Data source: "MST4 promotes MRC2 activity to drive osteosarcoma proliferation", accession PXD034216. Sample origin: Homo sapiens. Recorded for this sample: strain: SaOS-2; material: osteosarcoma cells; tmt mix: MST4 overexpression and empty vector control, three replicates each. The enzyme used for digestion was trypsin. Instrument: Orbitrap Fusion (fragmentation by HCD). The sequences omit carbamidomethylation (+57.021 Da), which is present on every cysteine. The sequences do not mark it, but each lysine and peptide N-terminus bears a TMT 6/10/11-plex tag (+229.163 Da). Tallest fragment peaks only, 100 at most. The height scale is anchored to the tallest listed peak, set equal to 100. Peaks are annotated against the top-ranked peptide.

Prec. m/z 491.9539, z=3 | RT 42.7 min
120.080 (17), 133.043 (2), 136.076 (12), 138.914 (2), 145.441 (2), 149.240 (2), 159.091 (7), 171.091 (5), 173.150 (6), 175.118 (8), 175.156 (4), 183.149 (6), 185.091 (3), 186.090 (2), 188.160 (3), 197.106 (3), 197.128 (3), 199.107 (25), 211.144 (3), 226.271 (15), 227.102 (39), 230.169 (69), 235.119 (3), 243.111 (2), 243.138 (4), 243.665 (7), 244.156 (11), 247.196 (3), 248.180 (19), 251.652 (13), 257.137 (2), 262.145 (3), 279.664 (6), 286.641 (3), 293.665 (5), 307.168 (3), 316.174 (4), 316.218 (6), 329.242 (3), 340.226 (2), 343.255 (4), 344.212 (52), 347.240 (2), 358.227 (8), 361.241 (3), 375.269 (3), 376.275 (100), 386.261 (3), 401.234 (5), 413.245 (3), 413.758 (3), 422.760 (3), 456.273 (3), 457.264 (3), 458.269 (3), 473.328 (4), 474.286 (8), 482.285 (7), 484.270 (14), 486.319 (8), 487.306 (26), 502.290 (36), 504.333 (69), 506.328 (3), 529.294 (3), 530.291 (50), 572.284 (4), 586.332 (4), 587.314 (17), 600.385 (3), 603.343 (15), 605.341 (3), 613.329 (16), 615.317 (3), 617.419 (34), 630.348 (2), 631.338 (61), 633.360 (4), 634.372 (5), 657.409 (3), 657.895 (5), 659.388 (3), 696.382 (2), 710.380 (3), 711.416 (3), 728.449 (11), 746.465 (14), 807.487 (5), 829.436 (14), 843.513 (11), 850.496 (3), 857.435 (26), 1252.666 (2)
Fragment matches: 376.275 y1, 230.169 whole tag, 504.333 y2, 631.338 b3, 344.212 b1, 530.291 b2, 227.102 internal PE, 617.419 y3, 487.306 y2-NH3, 857.435 b5, 199.107 internal TP, 613.329 b3-H2O, 603.343 a3, 829.436 a5, 746.465 y4, 728.449 y4-H2O, 843.513 y5, 244.156 y2-NH3++, 486.319 y2-H2O, 159.091 imm W, 316.218 a1, 600.385 y3-NH3, 710.380 b4-H2O
Top candidate: NWTPELQK
Confidence: firm, 99%
Modifications: only the fixed ones
Formula: C62[13C]8H110N14[15N]2O18
Theoretical neutral mass: 1472.8393 Da
Precursor error: +0.4 ppm
Bonds covered: 7 of 7
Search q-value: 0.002
Protein match: Calpain-7 (CAPN7, Q9Y6W3)
Position in protein: 496-503
Species: Homo sapiens
Precursor neutral mass: 1472.840 Da